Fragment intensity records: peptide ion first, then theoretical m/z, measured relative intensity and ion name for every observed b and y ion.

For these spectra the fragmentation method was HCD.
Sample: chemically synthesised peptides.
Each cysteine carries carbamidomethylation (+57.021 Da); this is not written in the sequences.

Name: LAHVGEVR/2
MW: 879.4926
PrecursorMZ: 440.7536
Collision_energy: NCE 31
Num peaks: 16
175.119 27 y1
185.128 5 b2
274.187 29 y2
280.164 1 y5²⁺
322.187 38 b3
348.693 100 y6²⁺
384.212 27 y7²⁺
403.230 1 y3
421.256 5 b4
460.251 59 y4
478.277 2 b5
559.320 53 y5
607.320 4 b6
696.379 21 y6
706.388 1 b7
767.416 4 y7

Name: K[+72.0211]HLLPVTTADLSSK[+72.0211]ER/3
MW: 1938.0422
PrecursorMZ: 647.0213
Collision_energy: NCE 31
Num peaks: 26
175.119 100 y1
296.158 2 y4²⁺
304.162 31 y2
331.205 15 b5²⁺
338.182 9 b2
380.739 2 b6²⁺
431.263 3 b7²⁺
451.266 16 b3
517.306 4 b9²⁺
539.772 4 y9²⁺
564.350 43 b4
574.819 4 b10²⁺
591.310 27 y4
661.403 8 b5
678.342 70 y5
760.472 14 b6
791.426 23 y6
801.441 2 y14²⁺
861.519 11 b7
882.973 5 b15²⁺
906.453 33 y7
977.490 16 y8
1078.537 11 y9
1148.631 11 b10
1179.585 4 y10
1348.747 2 b12

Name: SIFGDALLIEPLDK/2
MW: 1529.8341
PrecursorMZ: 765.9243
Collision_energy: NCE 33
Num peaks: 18
147.113 9 y1
201.123 32 b2
262.140 16 y2
348.192 7 b3
375.224 3 y3
405.213 1 b4
472.277 100 y4
520.240 1 b5
591.277 4 b6
601.319 23 y5
704.361 2 b7
714.403 29 y6
827.487 38 y7
940.571 20 y8
1011.608 12 y9
1126.635 6 y10
1183.657 21 y11
1330.725 23 y12

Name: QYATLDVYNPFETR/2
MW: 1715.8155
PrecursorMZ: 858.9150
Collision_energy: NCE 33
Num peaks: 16
175.119 19 y1
276.167 35 y2
292.129 24 b2
363.166 26 b3
405.209 6 y3
464.214 4 b4
552.278 2 y4
649.330 59 y5
763.373 32 y6
926.437 77 y7
1025.505 62 y8
1140.532 100 y9
1253.616 48 y10
1354.664 54 y11
1425.701 53 y12
1588.764 4 y13

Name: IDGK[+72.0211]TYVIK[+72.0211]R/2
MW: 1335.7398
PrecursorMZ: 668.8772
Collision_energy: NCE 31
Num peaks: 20
175.119 26 y1
229.118 23 b2
286.140 7 b3
375.235 25 y2
375.729 1 y5²⁺
486.256 9 b4
488.319 36 y3
526.311 2 y7²⁺
554.822 1 y8²⁺
587.304 2 b5
587.388 31 y4
750.367 1 b6
750.451 50 y5
849.435 2 b7
851.499 100 y6
962.519 1 b8
1051.615 6 y7
1108.636 23 y8
1162.635 1 b9
1223.663 25 y9

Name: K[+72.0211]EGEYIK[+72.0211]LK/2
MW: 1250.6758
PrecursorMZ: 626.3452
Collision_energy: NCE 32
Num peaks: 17
147.113 31 y1
260.197 20 y2
330.166 54 b2
387.187 15 b3
433.255 1 y6²⁺
460.313 44 y3
496.750 2 b7²⁺
516.230 8 b4
553.292 2 b8²⁺
573.397 19 y4
679.293 4 b5
736.460 25 y5
792.377 6 b6
865.503 8 y6
922.524 100 y7
992.494 1 b7
1051.567 35 y8

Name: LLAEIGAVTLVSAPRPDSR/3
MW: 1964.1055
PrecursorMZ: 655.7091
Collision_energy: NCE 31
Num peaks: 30
175.119 33 y1
227.175 63 b2
262.151 100 y2
298.213 31 b3
364.196 5 y6²⁺
377.178 1 y3
399.714 4 y7²⁺
427.255 30 b4
443.230 4 y8²⁺
474.231 7 y4
492.765 5 y9²⁺
540.339 1 b5
549.307 6 y10²⁺
597.361 1 b6
599.831 13 y11²⁺
649.365 18 y12²⁺
668.398 1 b7
684.883 17 y13²⁺
713.394 91 y14²⁺
727.385 5 y6
769.936 51 y15²⁺
798.422 1 y7
834.457 42 y16²⁺
869.976 72 y17²⁺
885.454 2 y8
926.518 2 y18²⁺
984.522 2 y9
1167.698 1 b12
1198.654 3 y11
1297.722 1 y12

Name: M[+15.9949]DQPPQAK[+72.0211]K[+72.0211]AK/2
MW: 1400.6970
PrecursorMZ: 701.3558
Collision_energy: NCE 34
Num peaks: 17
147.113 8 y1
218.150 8 y2
263.070 17 b2
391.128 36 b3
418.266 9 y3
457.769 9 y7²⁺
488.181 1 b4
506.295 29 y8²⁺
618.382 8 y4
689.419 11 y5
713.292 1 b6
784.329 1 b7
817.478 4 y6
914.531 32 y7
984.445 1 b8
1011.583 100 y8
1254.669 3 y10

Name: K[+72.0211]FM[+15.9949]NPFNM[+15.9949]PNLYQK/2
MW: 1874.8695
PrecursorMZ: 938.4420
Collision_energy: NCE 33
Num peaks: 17
147.113 20 y1
275.171 22 y2
348.192 85 b2
438.235 47 y3
495.227 65 b3
551.319 16 y4
609.270 27 b4
634.311 21 y10²⁺
665.362 6 y5
706.323 11 b5
762.414 100 y6
909.450 27 y7
1023.493 15 y8
1114.470 9 b8
1170.561 13 y9
1267.614 64 y10
1381.657 12 y11